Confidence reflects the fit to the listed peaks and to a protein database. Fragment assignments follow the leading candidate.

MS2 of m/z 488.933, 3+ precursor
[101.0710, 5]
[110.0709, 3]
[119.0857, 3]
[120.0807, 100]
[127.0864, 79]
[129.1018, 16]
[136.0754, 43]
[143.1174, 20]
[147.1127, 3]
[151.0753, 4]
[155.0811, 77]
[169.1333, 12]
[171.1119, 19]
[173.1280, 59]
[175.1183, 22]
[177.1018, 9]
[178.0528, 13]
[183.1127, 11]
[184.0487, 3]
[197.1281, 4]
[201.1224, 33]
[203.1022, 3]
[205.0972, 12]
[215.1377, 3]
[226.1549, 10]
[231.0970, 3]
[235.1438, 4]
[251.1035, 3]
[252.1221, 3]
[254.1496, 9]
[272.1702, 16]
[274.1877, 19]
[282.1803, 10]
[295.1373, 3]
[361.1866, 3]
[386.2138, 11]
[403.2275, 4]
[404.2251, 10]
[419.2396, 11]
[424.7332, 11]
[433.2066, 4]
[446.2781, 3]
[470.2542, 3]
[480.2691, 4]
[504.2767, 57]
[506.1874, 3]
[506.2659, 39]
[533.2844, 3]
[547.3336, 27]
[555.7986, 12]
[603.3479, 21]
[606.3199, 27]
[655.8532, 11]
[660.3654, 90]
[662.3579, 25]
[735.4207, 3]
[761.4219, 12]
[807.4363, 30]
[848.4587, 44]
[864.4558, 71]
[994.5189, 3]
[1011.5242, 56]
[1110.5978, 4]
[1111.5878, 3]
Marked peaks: 175.1183 is y1 | 272.1702 is y2 | 419.2396 is y3 | 547.3336 is y4 | 662.3579 is y5 | 761.4219 is y6 | 848.4587 is y7 | 424.7332 is y7^2 | 1011.5242 is y8 | 506.2659 is y8^2 | 1110.5978 is y9 | 555.7986 is y9^2 | 606.3199 is y10^2 | 655.8532 is y11^2 | 155.0811 is b2 | 254.1496 is b3 | 127.0864 is a2 | 226.1549 is a3 | 169.1333 is internal PV-CO | 173.1280 is internal VT-CO | 183.1127 is internal VT-H2O | 197.1281 is internal PV | 201.1224 is internal VT | 251.1035 is internal YS | 120.0807 is immonium F | 136.0754 is immonium Y
Leading candidate: GPVTVYSVDKFPR - 0.99
PTMs: none | Monoisotopic mass: 1463.7773 Da | Cleavages seen: 11 of 12 | Taxon: Amycolatopsis mediterranei | Neutral mass: 1463.777 Da

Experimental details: Derived from Amycolatopsis mediterranei S699. Sample conditions: material: cells. Cleaved with trypsin. The spectra were recorded on Q Exactive.